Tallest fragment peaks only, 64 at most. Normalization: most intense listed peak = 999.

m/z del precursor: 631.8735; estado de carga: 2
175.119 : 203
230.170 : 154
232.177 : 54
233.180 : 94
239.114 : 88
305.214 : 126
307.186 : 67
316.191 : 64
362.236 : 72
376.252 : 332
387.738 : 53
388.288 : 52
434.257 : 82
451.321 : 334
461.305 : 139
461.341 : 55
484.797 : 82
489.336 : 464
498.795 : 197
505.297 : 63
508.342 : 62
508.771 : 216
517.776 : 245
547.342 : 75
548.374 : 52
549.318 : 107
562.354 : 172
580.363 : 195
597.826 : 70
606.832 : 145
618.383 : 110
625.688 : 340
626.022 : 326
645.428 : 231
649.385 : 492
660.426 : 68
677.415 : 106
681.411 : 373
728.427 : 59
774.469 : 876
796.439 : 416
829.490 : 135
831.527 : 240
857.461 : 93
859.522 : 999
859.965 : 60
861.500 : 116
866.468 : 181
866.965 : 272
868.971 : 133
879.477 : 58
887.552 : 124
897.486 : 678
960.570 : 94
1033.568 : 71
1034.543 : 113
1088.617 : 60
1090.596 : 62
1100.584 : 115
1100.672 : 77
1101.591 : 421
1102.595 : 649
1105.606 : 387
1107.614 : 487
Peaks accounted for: 175.119 -> y1 | 305.214 -> intact tag | 434.257 -> b1 | 547.342 -> b2 | 660.426 -> b3 | 829.490 -> y7 | 861.500 -> b5 | 960.570 -> b6
Match: (+304.21)-EILSNVQR (good)
PTMs: a TMTpro tag on the N-terminus | Molecular formula: C48[13C]7H96N14[15N]2O17 | Monoisotopic mass: 1261.7315 Da | Mass error: +0.8 ppm | Backbone bonds with an ion: 6 of 7 | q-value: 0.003 | Source protein: Centriolar satellite-associated tubulin polyglutamylase complex regulator 1 (Cstpp1, Q8BHR8) | Residues: 225-232 | Protein's organism: Mus musculus | Measured neutral mass: 1261.732 Da | Order not fixed by the main ion series: S4-N5

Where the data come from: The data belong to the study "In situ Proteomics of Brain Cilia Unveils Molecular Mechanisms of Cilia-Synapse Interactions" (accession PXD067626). The analysed material came from Mus musculus. Conditions of this sample: extract: streptavidin-enriched biotinylated proteins; fraction: fraction 5. Cleaved with trypsin. Method used for fragmentation: HCD.